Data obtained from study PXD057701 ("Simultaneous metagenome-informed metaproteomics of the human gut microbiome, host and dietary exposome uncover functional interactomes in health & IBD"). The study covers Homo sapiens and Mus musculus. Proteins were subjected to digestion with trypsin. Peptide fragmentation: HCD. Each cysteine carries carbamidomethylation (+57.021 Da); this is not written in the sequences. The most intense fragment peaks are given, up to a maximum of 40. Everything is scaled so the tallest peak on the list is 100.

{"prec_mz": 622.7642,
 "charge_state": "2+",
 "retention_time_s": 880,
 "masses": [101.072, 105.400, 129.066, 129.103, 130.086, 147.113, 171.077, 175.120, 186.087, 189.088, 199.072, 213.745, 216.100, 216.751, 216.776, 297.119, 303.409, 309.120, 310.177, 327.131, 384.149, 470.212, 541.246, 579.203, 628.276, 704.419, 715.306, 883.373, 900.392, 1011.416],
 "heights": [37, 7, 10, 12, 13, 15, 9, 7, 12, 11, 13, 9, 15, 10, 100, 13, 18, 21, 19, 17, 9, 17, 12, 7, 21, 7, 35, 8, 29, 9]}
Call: ESQGQSSACYK (prob. 99%)
Modifications: only the fixed ones
Chemical formula: C49H77N15O21S
Calculated monoisotopic mass: 1243.5139 Da
Error: -0.1 ppm
Bonds covered: 7 of 10
From protein: Selenoprotein P (Selenop, P70274)
Observed mass: 1243.514 Da
Termini: one end was not made by the enzyme
Peaks accounted for:
101.072 → Imm-Q
129.103 → y1-H2O
130.086 → y1-NH3
147.113 → y1
186.087 → int. QG
189.088 → a2
199.072 → b2-H2O
216.100 → int. SQ
310.177 → y2
327.131 → b3-H2O
384.149 → b4-H2O
470.212 → y3
541.246 → y4
628.276 → y5
715.306 → y6
883.373 → y8-NH3
900.392 → y8
1011.416 → y9-NH3